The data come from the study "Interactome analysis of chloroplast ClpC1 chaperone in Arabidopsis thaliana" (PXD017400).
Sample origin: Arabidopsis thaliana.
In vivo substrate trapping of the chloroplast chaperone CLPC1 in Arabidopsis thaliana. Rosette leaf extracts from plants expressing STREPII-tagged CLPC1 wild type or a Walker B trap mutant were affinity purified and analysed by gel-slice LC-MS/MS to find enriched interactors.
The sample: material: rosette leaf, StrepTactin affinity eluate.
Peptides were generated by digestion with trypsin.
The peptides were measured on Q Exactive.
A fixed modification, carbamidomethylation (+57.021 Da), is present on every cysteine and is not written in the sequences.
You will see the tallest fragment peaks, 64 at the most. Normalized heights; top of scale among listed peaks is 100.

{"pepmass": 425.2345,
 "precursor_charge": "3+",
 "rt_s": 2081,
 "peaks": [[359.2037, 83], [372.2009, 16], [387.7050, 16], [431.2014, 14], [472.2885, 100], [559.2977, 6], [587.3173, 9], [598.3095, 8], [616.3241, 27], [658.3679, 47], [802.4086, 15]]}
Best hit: GKWPFWISPR (90%)
Chemical formula: C64H88N16O12; Explained intensity: 87%; Cleavages seen: 4 of 9
Assignments: {"472.2885": "y4", "359.2037": "y3", "658.3679": "y5", "616.3241": "b5", "372.2009": "b3", "802.4086": "b6", "598.3095": "b5-H2O"}